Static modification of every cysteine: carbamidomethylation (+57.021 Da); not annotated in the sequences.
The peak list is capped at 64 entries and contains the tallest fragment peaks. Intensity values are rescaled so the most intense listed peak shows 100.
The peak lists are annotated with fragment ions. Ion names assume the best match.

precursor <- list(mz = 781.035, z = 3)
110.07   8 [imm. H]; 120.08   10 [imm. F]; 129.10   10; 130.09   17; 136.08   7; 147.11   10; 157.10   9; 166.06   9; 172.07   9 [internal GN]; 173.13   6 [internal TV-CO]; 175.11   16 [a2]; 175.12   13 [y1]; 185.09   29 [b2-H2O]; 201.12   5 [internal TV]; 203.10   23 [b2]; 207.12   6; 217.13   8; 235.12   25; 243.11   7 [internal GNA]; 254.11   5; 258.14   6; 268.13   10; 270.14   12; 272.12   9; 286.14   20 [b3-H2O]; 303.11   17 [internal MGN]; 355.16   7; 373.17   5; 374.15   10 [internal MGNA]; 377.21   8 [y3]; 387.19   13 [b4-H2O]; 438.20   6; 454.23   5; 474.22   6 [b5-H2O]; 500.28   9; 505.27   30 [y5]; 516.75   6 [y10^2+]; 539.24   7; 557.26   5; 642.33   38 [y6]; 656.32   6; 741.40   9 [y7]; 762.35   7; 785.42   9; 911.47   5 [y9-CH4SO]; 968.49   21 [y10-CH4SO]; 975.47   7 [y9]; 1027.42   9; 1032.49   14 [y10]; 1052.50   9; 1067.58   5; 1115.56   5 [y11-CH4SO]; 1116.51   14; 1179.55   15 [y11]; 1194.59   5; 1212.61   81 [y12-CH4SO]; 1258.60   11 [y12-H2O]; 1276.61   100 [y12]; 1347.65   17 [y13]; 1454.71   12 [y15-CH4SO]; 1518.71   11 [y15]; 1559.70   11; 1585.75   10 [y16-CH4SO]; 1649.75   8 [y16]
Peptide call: TTTTSTVMGNAPFGSM(+15.99)VHGATTR (confidence 99%)
Formula: C96H157N29O35S2
Calculated monoisotopic mass: 2340.0838 Da
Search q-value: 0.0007
Observed mass: 2340.083 Da

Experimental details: The study covers Spodoptera frugiperda and Trichoplusia ni. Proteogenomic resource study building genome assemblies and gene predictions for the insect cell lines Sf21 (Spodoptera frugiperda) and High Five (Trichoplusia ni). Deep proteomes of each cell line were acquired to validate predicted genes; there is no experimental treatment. Conditions of this sample: strain: Sf21; material: cells; extract: tryptic peptides, high pH reversed-phase prefractionated; method: MaxQuant Andromeda peak list, HCD FTMS. Peptides were produced with trypsin as the protease. Peaks come from MaxQuant's processed lists, in which most multiply charged fragments are given as 1+.